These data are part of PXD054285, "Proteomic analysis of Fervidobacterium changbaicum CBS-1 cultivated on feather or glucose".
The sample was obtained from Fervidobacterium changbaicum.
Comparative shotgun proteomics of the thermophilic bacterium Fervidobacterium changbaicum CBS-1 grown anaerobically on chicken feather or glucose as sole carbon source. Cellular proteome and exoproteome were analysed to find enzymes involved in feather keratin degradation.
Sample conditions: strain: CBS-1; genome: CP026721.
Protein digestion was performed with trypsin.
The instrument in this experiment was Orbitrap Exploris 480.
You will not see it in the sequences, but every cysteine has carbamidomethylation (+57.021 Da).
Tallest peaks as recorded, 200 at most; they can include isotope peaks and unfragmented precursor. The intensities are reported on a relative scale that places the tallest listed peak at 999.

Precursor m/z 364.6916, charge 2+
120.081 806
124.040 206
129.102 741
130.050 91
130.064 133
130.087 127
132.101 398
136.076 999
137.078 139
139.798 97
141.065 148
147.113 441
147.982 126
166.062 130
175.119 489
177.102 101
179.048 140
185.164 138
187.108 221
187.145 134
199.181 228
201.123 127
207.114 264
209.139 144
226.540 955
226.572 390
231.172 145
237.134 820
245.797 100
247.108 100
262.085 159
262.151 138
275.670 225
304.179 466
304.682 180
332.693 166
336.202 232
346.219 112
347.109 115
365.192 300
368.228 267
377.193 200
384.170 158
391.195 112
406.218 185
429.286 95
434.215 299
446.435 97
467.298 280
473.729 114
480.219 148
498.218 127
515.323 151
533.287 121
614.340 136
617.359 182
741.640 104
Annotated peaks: y1 +L 132.101, y2 +V 231.172, y3 +H 368.228, y4 +V 467.298, y5 +M(ox) 614.340, b3 +GGM(ox) 262.085, b5 +VH 498.218, b5-CH4SO 434.215, b6-CH4SO 533.287, prec-CH4SO++ 332.693
Peptide: GGM(ox)VHVL
Estimated confidence: medium